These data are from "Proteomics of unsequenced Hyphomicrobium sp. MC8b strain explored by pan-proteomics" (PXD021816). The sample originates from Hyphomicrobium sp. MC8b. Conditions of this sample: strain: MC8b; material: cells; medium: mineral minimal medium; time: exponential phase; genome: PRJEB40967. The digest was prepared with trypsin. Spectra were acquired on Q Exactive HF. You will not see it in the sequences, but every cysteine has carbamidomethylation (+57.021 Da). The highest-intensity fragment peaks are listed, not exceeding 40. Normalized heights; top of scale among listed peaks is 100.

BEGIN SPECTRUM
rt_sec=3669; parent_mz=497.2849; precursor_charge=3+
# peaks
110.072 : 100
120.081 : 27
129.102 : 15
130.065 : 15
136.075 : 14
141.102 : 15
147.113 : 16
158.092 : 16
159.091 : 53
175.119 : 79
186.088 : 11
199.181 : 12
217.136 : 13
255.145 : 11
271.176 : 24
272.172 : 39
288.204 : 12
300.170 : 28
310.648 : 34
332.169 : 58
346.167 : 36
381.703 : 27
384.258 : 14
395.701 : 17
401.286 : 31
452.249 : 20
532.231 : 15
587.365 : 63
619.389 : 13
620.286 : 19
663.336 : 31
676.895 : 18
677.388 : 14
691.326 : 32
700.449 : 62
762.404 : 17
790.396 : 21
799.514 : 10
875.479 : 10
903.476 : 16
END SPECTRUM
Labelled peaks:
y(1) 175.119
y(2) 288.204
y(3) 401.286
y(4) 587.365
y(5) 700.449
y(6) 799.514
y(11)^2 676.895
b(5) 620.286
b(5)^2 310.648
b(6) 691.326
b(6)^2 346.167
b(7) 790.396
b(7)^2 395.701
b(8) 903.476
b(8)^2 452.249
y(1)-NH3 158.092
y(2)-NH3 271.176
y(3)-NH3 384.258
a(6) 663.336
a(7) 762.404
a(8) 875.479
internal NA 186.088
internal LW 300.170
Imm-H 110.072
Imm-W 159.091
Peptide: HDRPNAVLWILR
Posterior probability: 0.50
Next best: HDRPNAVLWLLR, probability 0.50
Observed mass: 1488.833 Da